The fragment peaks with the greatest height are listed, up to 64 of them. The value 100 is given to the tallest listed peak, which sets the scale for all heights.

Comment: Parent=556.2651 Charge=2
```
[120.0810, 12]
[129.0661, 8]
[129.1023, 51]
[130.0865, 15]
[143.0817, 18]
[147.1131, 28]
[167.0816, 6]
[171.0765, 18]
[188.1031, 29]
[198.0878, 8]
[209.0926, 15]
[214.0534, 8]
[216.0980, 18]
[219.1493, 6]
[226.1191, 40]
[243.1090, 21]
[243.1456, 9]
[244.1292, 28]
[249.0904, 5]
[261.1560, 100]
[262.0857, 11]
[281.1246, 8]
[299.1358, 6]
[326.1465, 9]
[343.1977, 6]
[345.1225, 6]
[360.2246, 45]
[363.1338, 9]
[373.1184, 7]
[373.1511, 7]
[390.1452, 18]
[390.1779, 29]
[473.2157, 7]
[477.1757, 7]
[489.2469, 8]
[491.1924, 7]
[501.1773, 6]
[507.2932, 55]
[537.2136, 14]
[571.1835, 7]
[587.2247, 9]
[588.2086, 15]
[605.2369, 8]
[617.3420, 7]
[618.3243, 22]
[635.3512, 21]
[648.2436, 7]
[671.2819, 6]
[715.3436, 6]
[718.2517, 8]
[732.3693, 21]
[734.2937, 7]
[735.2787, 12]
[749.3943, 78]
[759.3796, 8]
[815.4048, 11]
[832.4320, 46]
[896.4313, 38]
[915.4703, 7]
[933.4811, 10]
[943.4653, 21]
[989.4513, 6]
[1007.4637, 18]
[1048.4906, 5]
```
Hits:
* NTM(ox)NQFVNK	99%
Molecular formula: C46H74N14O16S
Mass error: +2.6 ppm
Share of listed intensity explained: 75%
Backbone bonds with an ion: 7 of 8
Protein: COP9 signalosome complex subunit 6 (COPS6, Q7L5N1)
Residues the ladder does not order: N1-T2
Annotation: 120.0810 F immonium, 129.1023 y1-H2O, 130.0865 y1-NH3, 147.1131 y1, 188.1031 a2, 198.0878 b2-H2O, 216.0980 b2, 243.1090 int. NQ, 243.1456 y2-H2O, 244.1292 y2-NH3, 249.0904 int. TM(ox), 261.1560 y2, 262.0857 int. M(ox)N, 299.1358 b3-CH4SO, 343.1977 y3-NH3, 345.1225 b3-H2O, 360.2246 y3, 363.1338 b3, 390.1452 int. M(ox)NQ, 390.1779 int. NQF, 477.1757 b4, 489.2469 int. NQFV, 491.1924 int. TM(ox)NQ, 507.2932 y4, 537.2136 int. M(ox)NQF, 587.2247 b5-H2O, 588.2086 b5-NH3, 605.2369 b5, 618.3243 y5-NH3, 635.3512 y5, 732.3693 y6-NH3, 734.2937 b6-H2O, 735.2787 b6-NH3, 749.3943 y6, 832.4320 y7-CH4SO, 896.4313 y7, 933.4811 y8-CH4SO

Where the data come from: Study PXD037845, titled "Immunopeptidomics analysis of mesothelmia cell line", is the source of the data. The origin of the sample is Homo sapiens. Protease treatment was omitted before the peptides were measured. Which instrument? Orbitrap Fusion.